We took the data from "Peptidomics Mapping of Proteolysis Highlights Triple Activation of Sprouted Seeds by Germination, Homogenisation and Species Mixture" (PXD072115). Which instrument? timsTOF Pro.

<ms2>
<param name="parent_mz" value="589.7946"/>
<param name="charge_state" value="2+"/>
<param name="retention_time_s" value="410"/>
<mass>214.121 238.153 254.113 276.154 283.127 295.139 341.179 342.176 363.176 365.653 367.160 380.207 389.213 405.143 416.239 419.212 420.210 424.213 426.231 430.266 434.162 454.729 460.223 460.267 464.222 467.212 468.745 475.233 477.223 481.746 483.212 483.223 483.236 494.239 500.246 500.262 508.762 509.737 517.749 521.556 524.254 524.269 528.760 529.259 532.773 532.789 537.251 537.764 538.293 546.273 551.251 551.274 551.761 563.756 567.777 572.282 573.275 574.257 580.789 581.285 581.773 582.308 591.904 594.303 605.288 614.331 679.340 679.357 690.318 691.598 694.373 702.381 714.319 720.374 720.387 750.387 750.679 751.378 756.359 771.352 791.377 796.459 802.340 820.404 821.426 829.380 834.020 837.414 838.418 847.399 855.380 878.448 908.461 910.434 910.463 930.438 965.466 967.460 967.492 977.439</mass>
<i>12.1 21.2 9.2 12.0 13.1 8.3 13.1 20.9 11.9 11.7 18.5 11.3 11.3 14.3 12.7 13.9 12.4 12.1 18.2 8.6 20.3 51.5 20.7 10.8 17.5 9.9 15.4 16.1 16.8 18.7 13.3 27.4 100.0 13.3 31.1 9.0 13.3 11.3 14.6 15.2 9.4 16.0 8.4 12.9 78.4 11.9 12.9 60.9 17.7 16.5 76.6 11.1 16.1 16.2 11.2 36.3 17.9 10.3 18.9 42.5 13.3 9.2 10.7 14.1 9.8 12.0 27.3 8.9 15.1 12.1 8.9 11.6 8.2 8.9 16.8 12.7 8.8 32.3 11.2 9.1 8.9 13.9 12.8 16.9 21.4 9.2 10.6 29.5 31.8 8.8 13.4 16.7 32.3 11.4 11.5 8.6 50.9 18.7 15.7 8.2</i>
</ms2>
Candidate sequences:
  NVGASAKSGMEK | near certain, 99%
Chemical formula: C47H83N15O18S | Calculated monoisotopic mass: 1177.5761 Da | Bond coverage: 9 of 11 | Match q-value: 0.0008 | Observed mass: 1177.575 Da | Cleavage: one end was not made by the enzyme | Residues whose order the peaks leave open: G9-M10, E11-K12
Fragment assignments:
  483.236 y10++
  532.773 y11++
  551.251 y5
  454.729 y9++
  965.466 y10
  581.285 precursor-NH3++
  908.461 y9
  838.418 y8 iso1
  500.246 b6
  837.414 y8
  483.223 b6-NH3
  679.340 y6
  342.176 b4
  580.789 precursor-H2O++
  464.222 y4
  405.143 internal SGME
  419.212 y8++
  750.387 y7
  214.121 b2
  276.154 y2
  524.254 y11-NH3++
  254.113 b3-NH3